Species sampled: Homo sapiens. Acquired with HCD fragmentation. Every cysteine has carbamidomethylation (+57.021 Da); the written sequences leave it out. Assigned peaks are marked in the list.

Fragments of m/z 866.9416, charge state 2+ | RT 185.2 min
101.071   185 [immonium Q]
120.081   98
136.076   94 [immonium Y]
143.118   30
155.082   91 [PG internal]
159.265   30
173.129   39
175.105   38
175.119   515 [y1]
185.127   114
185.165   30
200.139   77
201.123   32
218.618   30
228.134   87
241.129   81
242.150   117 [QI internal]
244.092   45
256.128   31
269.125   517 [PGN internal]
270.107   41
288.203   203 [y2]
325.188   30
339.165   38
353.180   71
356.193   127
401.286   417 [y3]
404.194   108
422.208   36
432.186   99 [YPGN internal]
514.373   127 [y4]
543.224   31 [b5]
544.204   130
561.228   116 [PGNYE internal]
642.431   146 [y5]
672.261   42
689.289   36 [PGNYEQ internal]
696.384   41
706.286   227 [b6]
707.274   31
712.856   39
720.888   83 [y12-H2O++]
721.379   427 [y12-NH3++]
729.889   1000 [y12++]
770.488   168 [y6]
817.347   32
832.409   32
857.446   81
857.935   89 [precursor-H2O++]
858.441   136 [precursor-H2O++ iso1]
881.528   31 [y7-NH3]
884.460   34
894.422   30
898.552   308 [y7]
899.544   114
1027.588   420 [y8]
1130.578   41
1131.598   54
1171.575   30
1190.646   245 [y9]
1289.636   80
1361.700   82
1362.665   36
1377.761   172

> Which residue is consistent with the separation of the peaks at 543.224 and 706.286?
Peak-to-peak difference 163.062; matches tyrosine (Y), residue mass 163.063.

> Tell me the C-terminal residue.
Arginine, written R.

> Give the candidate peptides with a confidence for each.
[-17.0265]-QYPGNYEQQQILIR (99%)

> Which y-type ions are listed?
y1, y2, y3, y4, y5, y6, y7, y8, y9 and y12.